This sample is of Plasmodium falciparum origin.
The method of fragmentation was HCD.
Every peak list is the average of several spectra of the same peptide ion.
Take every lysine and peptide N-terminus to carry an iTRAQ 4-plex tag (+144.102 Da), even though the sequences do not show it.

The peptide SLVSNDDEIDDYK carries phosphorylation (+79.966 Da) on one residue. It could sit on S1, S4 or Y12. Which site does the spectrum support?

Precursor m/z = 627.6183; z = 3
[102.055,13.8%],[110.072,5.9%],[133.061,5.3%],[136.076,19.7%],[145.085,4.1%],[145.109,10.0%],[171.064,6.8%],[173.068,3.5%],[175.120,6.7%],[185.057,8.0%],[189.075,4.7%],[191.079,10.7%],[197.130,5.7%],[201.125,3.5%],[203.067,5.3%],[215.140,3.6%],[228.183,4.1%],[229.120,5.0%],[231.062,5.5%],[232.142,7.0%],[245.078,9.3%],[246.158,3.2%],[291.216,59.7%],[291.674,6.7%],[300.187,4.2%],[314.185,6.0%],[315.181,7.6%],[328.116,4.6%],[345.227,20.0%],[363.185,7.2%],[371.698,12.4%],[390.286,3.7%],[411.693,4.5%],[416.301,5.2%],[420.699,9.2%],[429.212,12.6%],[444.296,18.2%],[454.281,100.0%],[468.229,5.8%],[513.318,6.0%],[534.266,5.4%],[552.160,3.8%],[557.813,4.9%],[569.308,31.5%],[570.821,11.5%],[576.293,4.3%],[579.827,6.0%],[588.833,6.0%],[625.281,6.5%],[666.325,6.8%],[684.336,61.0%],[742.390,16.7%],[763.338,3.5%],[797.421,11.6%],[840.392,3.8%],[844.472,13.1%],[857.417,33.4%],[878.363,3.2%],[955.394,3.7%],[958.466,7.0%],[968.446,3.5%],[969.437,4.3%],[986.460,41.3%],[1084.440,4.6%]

S4 bears the modification, and the peptide is SLVS[+79.9663]NDDEIDDYK. b1 at 232.142, b2 at 345.227 and b3 at 444.296 can be matched with the modification on S4, but not with it on S1. S4, not Y12, is consistent with y2 at 454.281, y3 at 569.308 and y4 at 684.336.

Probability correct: 99%
Peak annotations: 291.216 is y1; 454.281 is y2; 569.308 is y3; 684.336 is y4; 797.421 is y5; 232.142 is b1; 345.227 is b2; 444.296 is b3; 955.394 is b7; 1084.440 is b8; 666.325 is y4-H2O; 513.318 is b4-H3PO4; 742.390 is b6-H3PO4; 857.417 is b7-H3PO4; 986.460 is b8-H3PO4; 416.301 is a3; 201.125 is int ID-CO; 203.067 is int DD-CO; 229.120 is int ID; 231.062 is int DD; 245.078 is int DE; 102.055 is Imm-E; 136.076 is Imm-Y; 145.109 is tag ion